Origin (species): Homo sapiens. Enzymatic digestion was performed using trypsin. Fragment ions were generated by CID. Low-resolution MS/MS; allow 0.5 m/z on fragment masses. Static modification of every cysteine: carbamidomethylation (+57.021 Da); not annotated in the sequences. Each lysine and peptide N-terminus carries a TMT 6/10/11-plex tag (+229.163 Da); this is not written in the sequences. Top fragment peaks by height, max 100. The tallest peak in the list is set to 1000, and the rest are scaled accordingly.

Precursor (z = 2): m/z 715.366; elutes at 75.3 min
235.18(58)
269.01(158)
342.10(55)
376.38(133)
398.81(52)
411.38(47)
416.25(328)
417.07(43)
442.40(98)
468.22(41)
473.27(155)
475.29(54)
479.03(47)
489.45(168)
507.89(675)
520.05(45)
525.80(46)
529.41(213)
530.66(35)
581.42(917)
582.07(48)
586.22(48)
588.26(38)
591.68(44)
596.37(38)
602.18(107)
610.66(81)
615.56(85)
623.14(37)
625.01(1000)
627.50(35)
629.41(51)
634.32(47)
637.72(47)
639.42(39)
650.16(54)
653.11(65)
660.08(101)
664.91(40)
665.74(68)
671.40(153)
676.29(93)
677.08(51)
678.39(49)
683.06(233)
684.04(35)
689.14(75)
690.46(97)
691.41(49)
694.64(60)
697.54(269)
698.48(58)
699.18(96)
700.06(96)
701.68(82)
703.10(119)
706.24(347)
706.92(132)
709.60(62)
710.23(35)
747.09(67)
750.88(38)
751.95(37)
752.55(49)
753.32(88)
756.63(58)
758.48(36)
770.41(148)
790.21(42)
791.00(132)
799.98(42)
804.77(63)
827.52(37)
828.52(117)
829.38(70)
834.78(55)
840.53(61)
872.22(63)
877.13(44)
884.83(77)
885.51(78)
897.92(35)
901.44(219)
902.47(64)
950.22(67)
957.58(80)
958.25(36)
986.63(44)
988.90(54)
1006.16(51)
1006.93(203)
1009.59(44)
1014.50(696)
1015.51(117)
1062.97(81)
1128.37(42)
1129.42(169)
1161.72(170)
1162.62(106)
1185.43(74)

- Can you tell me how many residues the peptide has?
  The peptide is 10 residues long.

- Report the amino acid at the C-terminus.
  Tyrosine (Y)

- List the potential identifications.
  DQPLSMIFSY (99%)

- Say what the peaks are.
  269.01 y_2 | 416.25 y_3 | 417.07 y_3 isotope | 473.27 b_2 | 529.41 y_4 | 660.08 y_5 | 706.24 precursor-H2O++ | 753.32 b_5-NH3 | 770.41 b_5 | 901.44 b_6 | 902.47 b_6 isotope | 957.58 y_8 | 1014.50 b_7 | 1015.51 b_7 isotope | 1161.72 b_8 | 1162.62 b_8 isotope

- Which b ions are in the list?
  b2, b5, b6, b7 and b8.

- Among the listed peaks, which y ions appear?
  y2, y3, y4, y5 and y8.